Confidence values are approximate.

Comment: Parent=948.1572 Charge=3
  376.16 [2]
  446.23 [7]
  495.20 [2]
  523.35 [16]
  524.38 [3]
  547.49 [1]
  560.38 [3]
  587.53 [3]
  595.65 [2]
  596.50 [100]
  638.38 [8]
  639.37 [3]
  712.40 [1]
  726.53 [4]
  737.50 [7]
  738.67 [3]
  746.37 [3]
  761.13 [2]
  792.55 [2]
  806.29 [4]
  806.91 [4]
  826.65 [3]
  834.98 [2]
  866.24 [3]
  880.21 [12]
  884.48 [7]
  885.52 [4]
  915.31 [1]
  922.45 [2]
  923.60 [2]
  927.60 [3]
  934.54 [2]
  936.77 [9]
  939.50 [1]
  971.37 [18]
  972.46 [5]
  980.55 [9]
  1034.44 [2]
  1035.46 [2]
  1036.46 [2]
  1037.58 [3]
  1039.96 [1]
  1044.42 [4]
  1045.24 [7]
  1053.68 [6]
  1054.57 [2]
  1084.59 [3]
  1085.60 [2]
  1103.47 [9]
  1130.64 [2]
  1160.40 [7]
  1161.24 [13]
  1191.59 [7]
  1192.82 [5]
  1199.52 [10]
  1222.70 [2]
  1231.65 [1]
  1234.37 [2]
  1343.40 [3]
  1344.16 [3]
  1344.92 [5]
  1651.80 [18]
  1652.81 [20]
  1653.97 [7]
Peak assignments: y(1) 376.16 | y(2) 523.35 | y(3) 638.38 | y(4) 737.50 | y(5) 884.48 | y(7) 1084.59 | y(8) 1231.65 | y(11) 1651.80 | y(11)²⁺ 826.65 | y(16)²⁺ 1199.52 | b(2) 446.23 | b(5)²⁺ 495.20 | b(7) 1191.59 | b(7)²⁺ 596.50 | b(9)²⁺ 726.53 | b(10)²⁺ 806.29 | b(11)²⁺ 880.21 | b(12)²⁺ 936.77 | b(14)²⁺ 1053.68 | b(15)²⁺ 1103.47 | b(17)²⁺ 1234.37 | y(2)+i 524.38 | y(3)+i 639.37 | y(4)+i 738.67 | y(5)+i 885.52 | y(7)+i 1085.60 | y(11)+i 1652.81
Ranked matches:
1. (tmt)-TDGK(tmt)ESDPYC(cam)FLSFVDFK(tmt)	high
Mods: a TMT 6/10/11-plex tag on the N-terminus, a TMT 6/10/11-plex tag on K4, carbamidomethylation on C10 and a TMT 6/10/11-plex tag on K18 | Elemental formula: C122[13C]12H199N24[15N]3O38S | Share of listed intensity explained: 66% | Order not fixed by the main ion series: T1-D2, G3-E5, S6-D7, P8-Y9

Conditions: The sample originates from Saccharomyces cerevisiae. The sample: run type: fraction series; method: TMT 2-plex, multinotch SPS-MS3, Orbitrap Fusion; fraction: super-fraction 10. Fragment tolerance: 0.5 m/z.